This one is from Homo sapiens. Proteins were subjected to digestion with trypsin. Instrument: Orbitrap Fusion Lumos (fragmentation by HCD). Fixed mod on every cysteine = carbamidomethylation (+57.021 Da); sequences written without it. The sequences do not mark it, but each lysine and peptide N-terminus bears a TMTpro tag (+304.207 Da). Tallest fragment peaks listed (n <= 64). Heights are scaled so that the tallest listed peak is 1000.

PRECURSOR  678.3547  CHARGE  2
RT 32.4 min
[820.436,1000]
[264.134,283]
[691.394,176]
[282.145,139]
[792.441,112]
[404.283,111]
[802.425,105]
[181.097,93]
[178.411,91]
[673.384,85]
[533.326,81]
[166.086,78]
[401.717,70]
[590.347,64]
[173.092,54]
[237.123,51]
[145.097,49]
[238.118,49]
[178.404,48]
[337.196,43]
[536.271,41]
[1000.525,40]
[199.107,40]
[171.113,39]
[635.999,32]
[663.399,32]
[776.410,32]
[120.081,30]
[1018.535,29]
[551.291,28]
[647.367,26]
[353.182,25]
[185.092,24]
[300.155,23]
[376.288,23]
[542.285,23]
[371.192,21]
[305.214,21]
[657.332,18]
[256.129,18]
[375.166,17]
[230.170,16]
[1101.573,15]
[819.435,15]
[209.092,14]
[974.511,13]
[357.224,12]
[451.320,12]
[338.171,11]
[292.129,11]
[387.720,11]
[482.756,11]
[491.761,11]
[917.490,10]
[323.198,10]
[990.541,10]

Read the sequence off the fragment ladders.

Neutral mass 1354.695 Da (precursor m/z 678.3547, 2+).

Reading from the C-terminal end, the y series starts at water plus a proton (19.018):
y1 166.086: +147.068 = F
y2 237.123: +71.037 = A
y3 338.171: +101.048 = T
y5 536.271: +198.100 = maybe P + T; order not shown
Last y ion to whole peptide (MH+): 819.43 = an unresolved gap

b ladder, read from the N-terminal end, beginning with a proton (1.007):
b1 404.283: +403.276 = V with the terminal +304.21
b2 533.326: +129.043 = E
b3 590.347: +57.021 = G
b4 691.394: +101.047 = T
b5 820.436: +129.042 = E
b6 917.490: +97.054 = P
b7 1018.535: +101.045 = T
Taking water and the last b ion from MH+ leaves 319.16 = maybe R + Y; order not shown

The peptide matched here is VEGTEPTTAF; its mass is calculated as 1354.694 Da.

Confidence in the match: 99%
Fragment annotation: 120.081 (imm. F); 145.097 (int(TA-CO)); 166.086 (y1); 171.113 (int(PT-CO)); 173.092 (int(TA)); 181.097 (int(PT-H2O)); 199.107 (int(PT)); 237.123 (y2); 282.145 (int(PTT-H2O)); 300.155 (int(PTT)); 305.214 (whole tag); 338.171 (y3); 371.192 (int(PTTA)); 376.288 (a1); 404.283 (b1); 533.326 (b2); 536.271 (y5); 590.347 (b3); 663.399 (a4); 673.384 (b4-H2O); 691.394 (b4); 792.441 (a5); 802.425 (b5-H2O); 820.436 (b5); 917.490 (b6); 990.541 (a7); 1000.525 (b7-H2O); 1018.535 (b7); 1101.573 (b8-H2O)